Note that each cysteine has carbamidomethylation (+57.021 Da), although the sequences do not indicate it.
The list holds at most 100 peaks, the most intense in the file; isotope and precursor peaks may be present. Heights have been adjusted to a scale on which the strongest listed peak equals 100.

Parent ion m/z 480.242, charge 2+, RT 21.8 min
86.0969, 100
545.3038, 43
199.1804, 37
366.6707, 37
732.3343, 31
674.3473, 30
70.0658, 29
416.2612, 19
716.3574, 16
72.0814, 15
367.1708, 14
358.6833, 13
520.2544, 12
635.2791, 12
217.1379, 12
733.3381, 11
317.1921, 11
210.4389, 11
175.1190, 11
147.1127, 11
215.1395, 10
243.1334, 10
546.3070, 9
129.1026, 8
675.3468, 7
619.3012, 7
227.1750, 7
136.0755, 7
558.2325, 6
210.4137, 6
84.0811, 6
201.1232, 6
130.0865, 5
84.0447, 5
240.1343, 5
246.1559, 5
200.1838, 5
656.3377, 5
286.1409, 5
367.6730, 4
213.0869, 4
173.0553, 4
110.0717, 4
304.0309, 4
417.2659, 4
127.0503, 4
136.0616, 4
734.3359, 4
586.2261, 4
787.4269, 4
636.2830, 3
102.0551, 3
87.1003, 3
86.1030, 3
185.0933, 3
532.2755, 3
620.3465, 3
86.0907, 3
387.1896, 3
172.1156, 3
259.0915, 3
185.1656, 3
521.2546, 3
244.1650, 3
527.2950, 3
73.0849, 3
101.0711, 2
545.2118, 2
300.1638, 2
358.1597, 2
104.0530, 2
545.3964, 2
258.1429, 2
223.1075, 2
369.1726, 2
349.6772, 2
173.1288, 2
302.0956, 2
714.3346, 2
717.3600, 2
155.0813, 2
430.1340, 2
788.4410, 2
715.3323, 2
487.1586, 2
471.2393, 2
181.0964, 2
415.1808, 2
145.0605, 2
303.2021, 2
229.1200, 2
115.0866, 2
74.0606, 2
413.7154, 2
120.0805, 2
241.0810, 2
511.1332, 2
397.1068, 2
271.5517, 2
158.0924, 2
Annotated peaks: 175.12 -> y1, 246.16 -> y2, 317.19 -> y3, 416.26 -> y4, 545.30 -> y5, 674.35 -> y6, 787.43 -> y7, 173.06 -> b2, 286.14 -> b3, 415.18 -> b4, 714.33 -> b7, 158.09 -> y1-17, 300.16 -> y3-17, 527.30 -> y5-18, 656.34 -> y6-18, 145.06 -> a2, 258.14 -> a3, 387.19 -> a4, 471.24 -> precursor-18^2+, 358.16 -> internal DLE, 72.08 -> imm(V), 84.04 -> imm(E-18), 86.10 -> imm(L/I), 102.06 -> imm(E), 73.08 -> imm(V) 13C, 87.10 -> imm(L/I) 13C, 417.27 -> y4 13C, 546.31 -> y5 13C, 675.35 -> y6 13C, 715.33 -> b7 13C
Putative peptide: GDLEEVAAR, probability 99%
Intensity explained: 41%
Bond coverage: 7 of 8
Taxon: Toxoplasma gondii
Measured neutral mass: 958.469 Da

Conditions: The specimen is from Toxoplasma gondii. Proteolysis was carried out with trypsin. Instrument of acquisition: Q Exactive HF.